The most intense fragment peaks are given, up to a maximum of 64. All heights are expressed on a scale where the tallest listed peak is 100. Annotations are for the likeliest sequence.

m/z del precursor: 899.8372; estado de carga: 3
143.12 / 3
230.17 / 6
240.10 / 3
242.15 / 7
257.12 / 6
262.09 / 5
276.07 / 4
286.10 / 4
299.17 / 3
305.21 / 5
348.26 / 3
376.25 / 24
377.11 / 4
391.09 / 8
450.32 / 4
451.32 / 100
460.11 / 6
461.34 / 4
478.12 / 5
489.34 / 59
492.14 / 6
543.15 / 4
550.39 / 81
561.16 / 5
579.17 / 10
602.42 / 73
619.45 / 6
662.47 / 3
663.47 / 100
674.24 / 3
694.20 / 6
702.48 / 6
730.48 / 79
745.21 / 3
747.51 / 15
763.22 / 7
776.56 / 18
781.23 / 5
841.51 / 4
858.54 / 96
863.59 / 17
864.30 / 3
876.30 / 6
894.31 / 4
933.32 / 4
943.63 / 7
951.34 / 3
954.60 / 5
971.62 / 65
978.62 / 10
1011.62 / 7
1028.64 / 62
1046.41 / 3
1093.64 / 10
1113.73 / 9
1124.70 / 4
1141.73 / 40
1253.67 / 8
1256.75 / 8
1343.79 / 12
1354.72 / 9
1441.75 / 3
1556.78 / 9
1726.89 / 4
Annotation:
mz,ion
451.32,y1
550.39,y2
663.47,y3
776.56,y4
863.59,y5
978.62,y6
1093.64,y7
1253.67,y8
1354.72,y9
1441.75,y10
1556.78,y11
1726.89,y13
376.25,b1
489.34,b2
602.42,b3
730.48,b4
858.54,b5
971.62,b6
1028.64,b7
1141.73,b8
1256.75,b9
1343.79,b10
841.51,b5-NH3
954.60,b6-NH3
1011.62,b7-NH3
1124.70,b8-NH3
348.26,a1
461.34,a2
702.48,a4
943.63,a6
1113.73,a8
242.15,LQ internal
257.12,QQ internal
262.09,TC[+57.0215] internal
276.07,C[+57.0215]D internal
299.17,QLG internal
377.11,TC[+57.0215]D internal
391.09,C[+57.0215]DD internal
478.12,C[+57.0215]DDS internal
492.14,TC[+57.0215]DD internal
305.21,tag ion
Proposed peptides:
- [+304.2071]-AILQQLGLN[+0.9840]STC[+57.0215]DDSILVK[+304.2071] (confident)
Mods: a TMTpro tag on the N-terminus, deamidation on N9, carbamidomethylation on C12 and a TMTpro tag on K19 | Molecular formula: C105[13C]14H203N25[15N]4O38S | Theoretical neutral mass: 2696.4916 Da | Intensity explained: 89% | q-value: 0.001 | From protein: Hexokinase-1 (Hk1, P05708) | Location: 802-820 | Species: Rattus norvegicus

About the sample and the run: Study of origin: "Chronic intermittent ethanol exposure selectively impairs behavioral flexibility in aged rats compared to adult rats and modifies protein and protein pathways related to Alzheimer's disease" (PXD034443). The sample analysed here came from Rattus norvegicus. Experimental condition: material: hippocampus; time: young adult (8 weeks old at start); tmt mix: ethanol gavage and water gavage rats; fraction: 11. Cleavage enzyme: trypsin. Instrument: Q Exactive HF.